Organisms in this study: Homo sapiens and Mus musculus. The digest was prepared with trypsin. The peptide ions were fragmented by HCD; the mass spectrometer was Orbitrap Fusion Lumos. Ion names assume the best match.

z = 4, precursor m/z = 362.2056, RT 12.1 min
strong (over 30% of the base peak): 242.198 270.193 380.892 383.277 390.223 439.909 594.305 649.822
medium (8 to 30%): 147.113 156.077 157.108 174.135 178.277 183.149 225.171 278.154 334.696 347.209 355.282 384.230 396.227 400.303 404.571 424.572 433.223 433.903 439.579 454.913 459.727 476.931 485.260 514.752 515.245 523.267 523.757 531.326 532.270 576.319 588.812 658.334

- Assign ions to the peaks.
  b2 = 270.193; a2 = 242.198; b3 = 383.277; b9^3+ = 390.223; y8-17^2+ = 523.757; y8-18^2+ = 523.267; y1 = 147.113; b8^3+ = 347.209; y9^2+ = 588.812; a3 = 355.282; y8^2+ = 532.270; y7-17^2+ = 459.727; b10^3+ = 433.903; b9-17^2+ = 576.319; y2 = 278.154

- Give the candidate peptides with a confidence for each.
  RIIQSREREMK 98%

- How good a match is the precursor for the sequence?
  Calculated m/z 362.2056 implies an error of 0.0 ppm.